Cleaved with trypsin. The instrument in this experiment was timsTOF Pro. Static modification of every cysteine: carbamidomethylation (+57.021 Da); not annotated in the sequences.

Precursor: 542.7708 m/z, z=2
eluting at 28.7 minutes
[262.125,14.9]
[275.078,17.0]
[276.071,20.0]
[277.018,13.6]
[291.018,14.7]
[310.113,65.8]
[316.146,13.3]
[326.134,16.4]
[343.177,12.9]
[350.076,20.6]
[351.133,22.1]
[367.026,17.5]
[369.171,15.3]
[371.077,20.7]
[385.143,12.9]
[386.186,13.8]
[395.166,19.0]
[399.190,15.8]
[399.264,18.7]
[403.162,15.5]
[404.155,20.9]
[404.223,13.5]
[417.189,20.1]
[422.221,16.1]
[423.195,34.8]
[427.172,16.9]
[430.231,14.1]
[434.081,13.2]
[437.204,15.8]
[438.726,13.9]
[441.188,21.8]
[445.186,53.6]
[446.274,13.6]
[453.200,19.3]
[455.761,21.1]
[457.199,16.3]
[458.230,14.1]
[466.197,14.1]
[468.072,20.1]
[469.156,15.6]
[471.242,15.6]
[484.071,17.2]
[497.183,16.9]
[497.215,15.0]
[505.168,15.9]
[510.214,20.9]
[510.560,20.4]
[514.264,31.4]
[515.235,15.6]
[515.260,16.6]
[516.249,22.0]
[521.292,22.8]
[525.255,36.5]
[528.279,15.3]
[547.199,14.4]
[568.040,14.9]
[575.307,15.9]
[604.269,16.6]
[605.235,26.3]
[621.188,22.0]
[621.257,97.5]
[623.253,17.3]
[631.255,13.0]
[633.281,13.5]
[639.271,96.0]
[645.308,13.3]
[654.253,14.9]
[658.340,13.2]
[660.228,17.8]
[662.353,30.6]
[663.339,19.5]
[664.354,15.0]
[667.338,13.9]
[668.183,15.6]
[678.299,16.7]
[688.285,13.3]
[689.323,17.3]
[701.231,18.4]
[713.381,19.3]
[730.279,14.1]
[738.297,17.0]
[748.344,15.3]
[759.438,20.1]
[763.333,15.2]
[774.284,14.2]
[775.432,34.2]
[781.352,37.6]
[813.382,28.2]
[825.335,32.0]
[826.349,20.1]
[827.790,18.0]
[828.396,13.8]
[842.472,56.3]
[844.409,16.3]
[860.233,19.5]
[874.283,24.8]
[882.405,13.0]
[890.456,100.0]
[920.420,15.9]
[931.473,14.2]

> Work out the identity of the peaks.
446.274 is y3 +WLK; 662.353 is y5 +SE; 775.432 is y6 +L; 890.456 is y7 +D; 514.264 is y8(2+) +H; 310.113 is b3 +GHD; 423.195 is b4 +L; 639.271 is b6 +SE; 621.257 is b6-H2O; 920.420 is b8-H2O; 316.146 is internal DLS; 403.162 is internal SEW

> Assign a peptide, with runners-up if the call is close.
GHDLSEWLK
Confidence: near certain, 98%

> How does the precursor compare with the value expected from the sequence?
The computed m/z is 542.7747; the error is therefore -7.2 ppm.

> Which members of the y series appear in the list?
y3, y5, y6, y7 and y8.

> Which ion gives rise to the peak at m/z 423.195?
m/z 423.195 is due to b4, that is, the first 4 residues (GHDL), charge 1+.

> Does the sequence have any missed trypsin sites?
No, none.